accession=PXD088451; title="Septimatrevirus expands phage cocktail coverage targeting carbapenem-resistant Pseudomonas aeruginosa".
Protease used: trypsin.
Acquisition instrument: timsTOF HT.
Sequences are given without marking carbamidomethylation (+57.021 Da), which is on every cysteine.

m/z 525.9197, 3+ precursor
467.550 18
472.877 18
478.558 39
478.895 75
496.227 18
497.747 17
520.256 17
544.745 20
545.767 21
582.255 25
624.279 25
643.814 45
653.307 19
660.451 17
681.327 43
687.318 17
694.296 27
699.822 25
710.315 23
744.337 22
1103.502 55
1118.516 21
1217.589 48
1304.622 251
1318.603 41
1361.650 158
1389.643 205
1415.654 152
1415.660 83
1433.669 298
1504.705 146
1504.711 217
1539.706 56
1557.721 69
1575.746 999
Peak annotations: 582.255 y5 | 710.315 y6 +Q | 1217.589 y10 | 1304.622 y11 +S | 1433.669 y12 +E | 478.558 y12+++ | 1504.705 y13 +A | 497.747 b9++ | 1389.643 b12 +EEH | 643.814 y11-H2O++ | 1415.654 y12-H2O | 744.337 y13-NH3++ | 1361.650 a12 | 1575.746 parent
Possible peptides:
* AAESLKEHQEEHPA (0.99)
Modified residues: none
Chemical formula: C66H102N20O25
Calculated mass: 1574.7325 Da
Mass error: +3.0 ppm
Cleavages seen: 7 of 13
Measured neutral mass: 1574.737 Da
Residues whose order the peaks leave open: L5-H8, E10-H12, P13-A14